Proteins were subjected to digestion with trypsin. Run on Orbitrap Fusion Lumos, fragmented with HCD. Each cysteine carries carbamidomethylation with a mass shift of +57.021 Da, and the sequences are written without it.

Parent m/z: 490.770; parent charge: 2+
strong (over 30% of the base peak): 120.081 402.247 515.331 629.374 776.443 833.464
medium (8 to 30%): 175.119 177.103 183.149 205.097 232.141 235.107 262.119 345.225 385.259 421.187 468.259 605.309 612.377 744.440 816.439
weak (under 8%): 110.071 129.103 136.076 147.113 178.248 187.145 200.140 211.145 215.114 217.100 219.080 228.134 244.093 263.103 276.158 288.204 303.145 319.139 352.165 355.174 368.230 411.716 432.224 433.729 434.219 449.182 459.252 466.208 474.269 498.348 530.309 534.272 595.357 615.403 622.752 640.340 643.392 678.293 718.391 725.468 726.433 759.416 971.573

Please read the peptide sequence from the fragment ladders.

The neutral mass of the precursor (m/z 490.770, 2+) is 979.525 Da.

Starting from water plus a proton (19.018), the y series reads from the C-terminus:
y1 175.119: +156.101 = R
y2 232.141: +57.022 = G
y3 345.225: +113.084 = L/I
y4 402.247: +57.022 = G
y5 515.331: +113.084 = L/I
y6 629.374: +114.043 = N
y7 776.443: +147.069 = F
y8 833.464: +57.021 = G
Step from the final y ion to the whole peptide (MH+): 147.07 = F

b series, N-terminal end first, starting from the mass of a proton (1.007):
b2 205.097: +204.090 = maybe F + G; order not shown
b3 352.165: +147.068 = F
b4 466.208: +114.043 = N

Peptide: FGFNLGLGR | calculated mass: 979.524 Da. Caveat: nothing in these steps tells L from I.

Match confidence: 0.99
Matched peaks: {"immonium F": 120.08, "y4": 402.25, "y8": 833.46, "y6": 629.37, "y5": 515.33, "y7": 776.44, "b2": 205.10, "a2": 177.10, "y1": 175.12, "FN internal": 262.12, "y2": 232.14, "y8-NH3": 816.44, "y3": 345.23, "GFN internal": 319.14, "b4": 466.21, "y7-NH3": 759.42, "NL internal": 228.13, "b3": 352.17, "NL-CO internal": 200.14, "b4-NH3": 449.18, "y2-NH3": 215.11, "GFNL internal": 432.22}